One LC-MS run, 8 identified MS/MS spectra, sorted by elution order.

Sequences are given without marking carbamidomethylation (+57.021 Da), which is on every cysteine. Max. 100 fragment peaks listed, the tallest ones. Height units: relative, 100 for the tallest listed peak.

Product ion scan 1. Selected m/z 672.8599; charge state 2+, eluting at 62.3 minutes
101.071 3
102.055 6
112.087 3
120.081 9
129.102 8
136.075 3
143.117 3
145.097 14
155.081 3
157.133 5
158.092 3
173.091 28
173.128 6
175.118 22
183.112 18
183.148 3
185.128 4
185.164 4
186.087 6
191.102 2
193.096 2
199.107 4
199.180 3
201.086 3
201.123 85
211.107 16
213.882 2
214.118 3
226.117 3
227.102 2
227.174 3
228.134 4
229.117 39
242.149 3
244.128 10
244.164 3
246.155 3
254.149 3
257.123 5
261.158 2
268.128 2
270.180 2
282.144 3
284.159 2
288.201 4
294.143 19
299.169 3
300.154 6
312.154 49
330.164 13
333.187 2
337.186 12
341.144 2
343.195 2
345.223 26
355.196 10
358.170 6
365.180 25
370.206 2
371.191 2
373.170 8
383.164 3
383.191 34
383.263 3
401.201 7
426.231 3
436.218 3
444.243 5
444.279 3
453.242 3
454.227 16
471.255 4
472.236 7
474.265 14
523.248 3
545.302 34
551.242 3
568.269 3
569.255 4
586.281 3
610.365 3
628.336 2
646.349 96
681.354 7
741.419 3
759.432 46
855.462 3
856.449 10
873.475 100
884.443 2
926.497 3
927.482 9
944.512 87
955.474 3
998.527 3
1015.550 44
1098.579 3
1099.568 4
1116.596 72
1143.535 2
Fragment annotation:
873.48	y8
646.35	y6
944.51	y9
201.12	a2
1116.60	y11
312.15	b3-H2O
759.43	y7
1015.55	y10
229.12	b2
383.19	b4-H2O
545.30	y5
173.09	int. TA
345.22	y3
175.12	y1
454.23	b5-H2O
211.11	b2-H2O
474.27	y4
145.10	int. TA-CO
330.16	b3
856.45	y8-NH3
244.13	int. TAA
927.48	y9-NH3
401.20	b4
681.35	b7-H2O
472.24	b5
102.06	a1
186.09	int. AN
358.17	int. TAAN
300.15	int. EGL
444.24	a5
257.12	int. AAN
1099.57	y11-NH3
569.26	b6-NH3
288.20	y2
228.13	int. NL
299.17	int. ANL
998.53	y10-NH3
741.42	y7-H2O
282.14	int. EGL-H2O
568.27	b6-H2O
201.09	int. AE
155.08	int. TA-H2O
1098.58	y11-H2O
855.46	y8-H2O
226.12	int. TAA-H2O
112.09	imm R-NH3
158.09	y1-NH3
586.28	b6
926.50	y9-H2O
628.34	y6-H2O
343.20	int. VTAA
371.19	int. AEGL
370.21	int. AANL
Candidate sequences:
#1 EVTAANLTAEGLR (prob. 0.99)

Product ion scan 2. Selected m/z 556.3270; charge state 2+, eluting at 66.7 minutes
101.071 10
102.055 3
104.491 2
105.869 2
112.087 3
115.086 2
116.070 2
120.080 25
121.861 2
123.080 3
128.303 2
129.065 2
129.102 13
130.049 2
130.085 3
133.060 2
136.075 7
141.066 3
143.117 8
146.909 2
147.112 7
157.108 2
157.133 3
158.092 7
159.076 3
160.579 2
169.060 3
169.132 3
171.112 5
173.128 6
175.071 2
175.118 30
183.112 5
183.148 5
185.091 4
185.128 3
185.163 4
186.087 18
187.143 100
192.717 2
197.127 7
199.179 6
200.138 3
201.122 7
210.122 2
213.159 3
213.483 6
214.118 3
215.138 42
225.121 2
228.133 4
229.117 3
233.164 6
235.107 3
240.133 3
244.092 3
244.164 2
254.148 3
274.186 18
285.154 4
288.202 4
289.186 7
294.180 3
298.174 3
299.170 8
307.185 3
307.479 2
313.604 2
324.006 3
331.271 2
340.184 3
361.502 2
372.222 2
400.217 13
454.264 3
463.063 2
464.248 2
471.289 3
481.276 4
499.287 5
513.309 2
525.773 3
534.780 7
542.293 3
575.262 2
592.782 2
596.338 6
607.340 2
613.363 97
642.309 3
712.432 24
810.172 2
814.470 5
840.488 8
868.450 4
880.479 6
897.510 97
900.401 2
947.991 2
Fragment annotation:
187.14	a2
613.36	y5
897.51	y8
215.14	b2
175.12	y1
712.43	y6
186.09	int. GQ
274.19	y2
400.22	b4
101.07	imm Q
143.12	int. LG-CO
840.49	y7
299.17	int. LGQ
201.12	int. EV-CO
197.13	b2-H2O
158.09	y1-NH3
880.48	y8-NH3
596.34	b6
171.11	int. LG
499.29	b5
228.13	int. QV
285.15	int. GQV
481.28	b5-H2O
307.19	y5++
102.06	imm E
229.12	int. EV
254.15	b3-H2O
112.09	imm R-NH3
200.14	int. QV-CO
340.18	int. PIE
471.29	a5
157.11	y1-H2O
372.22	a4
244.16	a3
Candidate sequences:
#1 TLGQVPIEVR (prob. 0.99)

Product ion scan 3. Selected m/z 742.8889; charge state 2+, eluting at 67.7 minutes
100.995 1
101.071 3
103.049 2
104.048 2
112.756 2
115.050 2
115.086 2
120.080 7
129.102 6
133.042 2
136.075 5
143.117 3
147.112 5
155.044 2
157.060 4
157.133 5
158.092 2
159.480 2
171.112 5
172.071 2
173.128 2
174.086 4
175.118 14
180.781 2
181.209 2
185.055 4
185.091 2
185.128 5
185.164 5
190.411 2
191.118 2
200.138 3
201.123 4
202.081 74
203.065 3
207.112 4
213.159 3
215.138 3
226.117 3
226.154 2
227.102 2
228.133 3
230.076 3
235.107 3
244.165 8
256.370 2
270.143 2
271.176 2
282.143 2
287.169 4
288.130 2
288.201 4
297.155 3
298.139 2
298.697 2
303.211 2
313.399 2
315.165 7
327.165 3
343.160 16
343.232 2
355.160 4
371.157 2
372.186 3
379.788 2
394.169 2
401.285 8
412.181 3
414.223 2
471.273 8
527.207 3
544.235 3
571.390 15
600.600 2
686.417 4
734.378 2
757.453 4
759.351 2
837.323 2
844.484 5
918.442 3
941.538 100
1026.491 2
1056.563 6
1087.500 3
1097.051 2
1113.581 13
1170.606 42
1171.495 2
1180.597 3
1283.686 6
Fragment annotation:
941.54	y9
202.08	b2
1170.61	y12
343.16	int. IGGD
571.39	y5
175.12	y1
1113.58	y11
401.29	y3
471.27	y9++
315.17	b3
1056.56	y10
1283.69	y13
844.48	y8
185.16	int. VI-CO
171.11	int. IG
686.42	y6
287.17	a3
355.16	b4-NH3
757.45	y7
174.09	a2
288.20	y2
185.06	b2-NH3
527.21	b6-NH3
230.08	int. GGD
228.13	int. NI
412.18	b5-NH3
200.14	int. NI-CO
372.19	b4
544.24	b6
213.16	int. VI
297.16	b3-H2O
143.12	int. IG-CO
734.38	parent-NH3++
298.14	b3-NH3
115.05	int. GG
158.09	y1-NH3
371.16	int. DPSA
271.18	y2-NH3
185.09	int. PS
Candidate sequences:
#1 SNIGGDPSADAVILR (prob. 0.99)

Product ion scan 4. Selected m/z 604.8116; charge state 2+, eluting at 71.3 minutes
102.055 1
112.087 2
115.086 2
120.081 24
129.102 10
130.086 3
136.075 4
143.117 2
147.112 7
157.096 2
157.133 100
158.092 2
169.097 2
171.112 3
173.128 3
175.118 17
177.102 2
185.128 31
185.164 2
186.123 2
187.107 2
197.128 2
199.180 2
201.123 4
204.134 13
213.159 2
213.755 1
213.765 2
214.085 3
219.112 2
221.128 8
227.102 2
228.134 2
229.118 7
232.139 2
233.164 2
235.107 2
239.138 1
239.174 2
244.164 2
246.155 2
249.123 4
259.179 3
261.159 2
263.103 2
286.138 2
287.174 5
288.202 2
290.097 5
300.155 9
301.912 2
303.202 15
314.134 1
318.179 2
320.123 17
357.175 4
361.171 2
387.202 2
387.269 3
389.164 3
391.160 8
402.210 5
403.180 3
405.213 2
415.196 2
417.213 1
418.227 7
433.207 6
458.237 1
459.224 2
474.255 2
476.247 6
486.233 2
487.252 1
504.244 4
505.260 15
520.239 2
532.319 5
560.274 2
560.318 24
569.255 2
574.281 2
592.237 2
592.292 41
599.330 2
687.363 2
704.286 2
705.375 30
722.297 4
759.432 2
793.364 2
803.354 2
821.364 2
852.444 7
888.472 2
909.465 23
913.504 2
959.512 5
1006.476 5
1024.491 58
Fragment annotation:
157.13	a2
1024.49	y10
592.29	y6
185.13	b2
705.38	y7
120.08	imm F
909.47	y9
320.12	int. DGF
303.20	y3
505.26	y5
204.13	y2
129.10	y1-H2O
300.16	b3
418.23	y4
147.11	y1
852.44	y8
229.12	int. ID
476.25	a5
433.21	int. IDGF
1006.48	y10-H2O
290.10	int. SSD
201.12	int. LS
504.24	b5
357.18	b4
173.13	int. LS-CO
389.16	int. SSDV
130.09	y1-NH3
403.18	int. LSSD
405.21	int. GFLS
687.36	y7-H2O
186.12	y2-H2O
318.18	int. GFL
574.28	y6-H2O
286.14	int. IDG
187.11	y2-NH3
233.16	int. FL-CO
261.16	int. FL
486.23	b5-H2O
157.10	int. VG
487.25	y5-H2O
Candidate sequences:
#1 AIDGFLSSDVGK (prob. 0.99)

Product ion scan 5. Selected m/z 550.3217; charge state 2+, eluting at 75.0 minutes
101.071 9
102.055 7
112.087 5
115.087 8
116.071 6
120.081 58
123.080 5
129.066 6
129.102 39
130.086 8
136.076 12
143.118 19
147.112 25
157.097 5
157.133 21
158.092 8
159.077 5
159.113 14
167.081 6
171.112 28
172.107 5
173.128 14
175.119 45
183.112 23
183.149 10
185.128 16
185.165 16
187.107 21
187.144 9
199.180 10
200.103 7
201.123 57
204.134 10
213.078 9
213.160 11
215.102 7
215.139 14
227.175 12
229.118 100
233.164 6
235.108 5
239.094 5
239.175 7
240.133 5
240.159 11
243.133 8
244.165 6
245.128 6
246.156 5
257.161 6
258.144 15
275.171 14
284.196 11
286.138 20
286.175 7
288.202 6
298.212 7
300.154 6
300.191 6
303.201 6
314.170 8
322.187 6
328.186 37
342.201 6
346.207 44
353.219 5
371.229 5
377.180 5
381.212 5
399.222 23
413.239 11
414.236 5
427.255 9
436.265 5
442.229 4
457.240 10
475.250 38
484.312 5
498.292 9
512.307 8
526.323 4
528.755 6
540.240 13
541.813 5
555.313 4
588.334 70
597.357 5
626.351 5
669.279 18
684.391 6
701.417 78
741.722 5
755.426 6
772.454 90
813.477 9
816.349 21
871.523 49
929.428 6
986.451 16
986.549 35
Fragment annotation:
229.12	b2
772.45	y7
701.42	y6
588.33	y5
201.12	a2
871.52	y8
346.21	y3
129.10	y1-H2O
475.25	y4
328.19	b3
986.55	y9
171.11	int. VA
147.11	y1
399.22	b4
187.11	int. DV-CO
157.13	int. AL-CO
286.14	int. DVA
143.12	int. VA-CO
185.13	int. AL
258.14	y2-NH3
275.17	y2
215.14	int. LE-CO
227.18	int. LL
284.20	int. VAL
199.18	int. LL-CO
457.24	y4-H2O
101.07	imm Q
427.26	int. ALLE
130.09	y1-NH3
314.17	int. LEA
243.13	int. LE
512.31	b5
298.21	int. ALL
200.10	int. AQ
215.10	int. DV
102.06	imm E
257.16	y2-H2O
755.43	y7-NH3
300.19	a3
684.39	y6-NH3
436.27	y8++
381.21	b4-H2O
484.31	a5
371.23	a4
172.11	int. AQ-CO
442.23	int. LEAQ
Candidate sequences:
#1 LDVALLEAQK (prob. 0.99)

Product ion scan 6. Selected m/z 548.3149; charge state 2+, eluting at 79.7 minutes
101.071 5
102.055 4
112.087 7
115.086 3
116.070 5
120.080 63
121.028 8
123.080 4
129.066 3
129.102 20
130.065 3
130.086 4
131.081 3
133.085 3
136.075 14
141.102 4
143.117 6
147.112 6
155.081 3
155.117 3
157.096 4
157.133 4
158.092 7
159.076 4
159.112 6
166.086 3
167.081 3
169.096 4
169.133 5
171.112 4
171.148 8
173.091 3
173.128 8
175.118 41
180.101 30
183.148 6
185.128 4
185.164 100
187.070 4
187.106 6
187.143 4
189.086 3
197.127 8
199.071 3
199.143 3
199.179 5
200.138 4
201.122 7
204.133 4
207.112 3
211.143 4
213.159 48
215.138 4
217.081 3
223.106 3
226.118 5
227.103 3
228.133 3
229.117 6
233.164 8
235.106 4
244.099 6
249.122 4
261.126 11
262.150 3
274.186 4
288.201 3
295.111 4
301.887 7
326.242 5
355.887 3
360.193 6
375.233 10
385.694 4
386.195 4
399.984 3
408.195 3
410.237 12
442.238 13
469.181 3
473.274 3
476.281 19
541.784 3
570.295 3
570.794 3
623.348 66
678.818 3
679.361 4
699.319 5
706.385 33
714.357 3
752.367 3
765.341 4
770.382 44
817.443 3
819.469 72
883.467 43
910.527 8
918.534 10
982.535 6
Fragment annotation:
185.16	a2
819.47	y7-CH4SO
623.35	y5
120.08	imm F
213.16	b2
770.38	y6
883.47	y7
175.12	y1
706.39	y6-CH4SO
476.28	y4
442.24	y7++
410.24	y7-CH4SO++
261.13	int. IM(+15.99)
375.23	y3
918.53	y8-CH4SO
173.13	int. TV-CO
201.12	int. TV
112.09	imm R-NH3
158.09	y1-NH3
360.19	int. VIM(+15.99)
982.54	y8
326.24	b3
249.12	int. FT
385.69	y6++
274.19	y2
295.11	int. M(+15.99)F
752.37	y6-H2O
408.20	int. IM(+15.99)F
473.27	b4
Candidate sequences:
#1 IVIM(+15.99)FTTVR (prob. 0.99)

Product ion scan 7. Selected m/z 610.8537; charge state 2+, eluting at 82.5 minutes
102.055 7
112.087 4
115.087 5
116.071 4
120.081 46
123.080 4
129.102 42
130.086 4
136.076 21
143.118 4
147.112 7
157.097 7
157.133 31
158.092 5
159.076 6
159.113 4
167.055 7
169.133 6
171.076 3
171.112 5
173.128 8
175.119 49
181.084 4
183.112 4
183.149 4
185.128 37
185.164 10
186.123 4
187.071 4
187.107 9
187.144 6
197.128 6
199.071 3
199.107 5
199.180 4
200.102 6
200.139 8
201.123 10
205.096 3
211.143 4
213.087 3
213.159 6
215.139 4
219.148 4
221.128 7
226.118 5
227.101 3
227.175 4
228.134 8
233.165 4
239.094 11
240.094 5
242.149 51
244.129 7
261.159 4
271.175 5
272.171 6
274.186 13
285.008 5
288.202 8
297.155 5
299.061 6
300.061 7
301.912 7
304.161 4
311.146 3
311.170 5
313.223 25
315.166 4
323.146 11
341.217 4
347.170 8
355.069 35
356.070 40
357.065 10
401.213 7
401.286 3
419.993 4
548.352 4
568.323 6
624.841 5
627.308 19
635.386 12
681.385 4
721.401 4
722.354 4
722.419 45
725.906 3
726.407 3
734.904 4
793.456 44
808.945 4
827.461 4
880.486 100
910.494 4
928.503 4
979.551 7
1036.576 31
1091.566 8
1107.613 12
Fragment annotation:
880.49	y8
242.15	b3
175.12	y1
120.08	imm F
722.42	y6
793.46	y7
129.10	int. GV-CO
185.13	b2
1036.58	y10
157.13	a2
313.22	a4
635.39	y5
1107.61	y11
187.11	int. VS
228.13	int. AGV
288.20	y2
979.55	y9
244.13	int. GVS
157.10	int. GV
159.08	int. SA
271.18	y2-NH3
226.12	int. GVS-H2O
158.09	y1-NH3
233.17	int. FI-CO
548.35	y4
341.22	b4
112.09	imm R-NH3
261.16	int. FI
199.18	int. II-CO
227.18	int. II
315.17	int. AGVS
159.11	int. VS-CO
401.29	y3
Candidate sequences:
#1 LAGVSASSFIIR (prob. 0.99)

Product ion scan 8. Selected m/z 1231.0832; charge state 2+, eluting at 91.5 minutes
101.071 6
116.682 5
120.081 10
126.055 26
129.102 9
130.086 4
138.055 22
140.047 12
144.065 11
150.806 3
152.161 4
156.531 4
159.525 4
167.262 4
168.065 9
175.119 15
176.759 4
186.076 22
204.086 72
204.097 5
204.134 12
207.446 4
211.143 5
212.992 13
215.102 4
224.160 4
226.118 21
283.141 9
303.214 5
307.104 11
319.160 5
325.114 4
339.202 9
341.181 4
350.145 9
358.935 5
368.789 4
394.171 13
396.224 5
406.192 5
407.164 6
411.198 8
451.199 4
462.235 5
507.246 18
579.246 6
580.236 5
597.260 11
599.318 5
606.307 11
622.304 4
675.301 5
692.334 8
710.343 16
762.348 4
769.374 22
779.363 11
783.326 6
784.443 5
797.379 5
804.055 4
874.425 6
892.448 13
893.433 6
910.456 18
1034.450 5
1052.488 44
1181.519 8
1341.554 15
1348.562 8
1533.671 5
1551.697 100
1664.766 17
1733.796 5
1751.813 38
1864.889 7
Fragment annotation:
1551.70	y14
1052.49	y10
1751.81	y16
769.37	y7
226.12	int. PQ
910.46	b9
507.25	y5
1664.77	y15
710.34	b7
1341.55	y12
892.45	b9-H2O
204.13	y2
779.36	b8-H2O
606.31	y6
597.26	b6
129.10	y1-H2O
339.20	int. PQI
283.14	int. QGP
1181.52	y11
411.20	int. QGPQ
692.33	b7-H2O
1864.89	y17
101.07	imm Q
579.25	b6-H2O
893.43	b9-NH3
396.22	int. GPQI
797.38	b8
1533.67	y14-H2O
319.16	y3
1733.80	y16-H2O
580.24	b6-NH3
211.14	int. LP
406.19	y4
130.09	y1-NH3
451.20	b5-H2O
Candidate sequences:
#1 GEQGPQISLPICEPGEYVTSDGK (prob. 0.99)

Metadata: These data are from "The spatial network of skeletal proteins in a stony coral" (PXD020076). Sample from Stylophora pistillata. The study maps spatial protein–protein interactions among the organic matrix proteins embedded in the skeleton of the stony coral Stylophora pistillata. Cleaned, powdered skeleton was chemically cross-linked with BS3, then decalcified in EDTA, giving EDTA-soluble and EDTA-insoluble protein fractions. Cross-linked peptides were identified by tandem mass spectrometry to build interaction networks. Sample details: material: skeleton (cleaned skeletal powder); treatment: BS3 cross-linking; extract: EDTA-insoluble skeletal organic matrix. The protease used was trypsin. Note that the instrument was Q Exactive HF.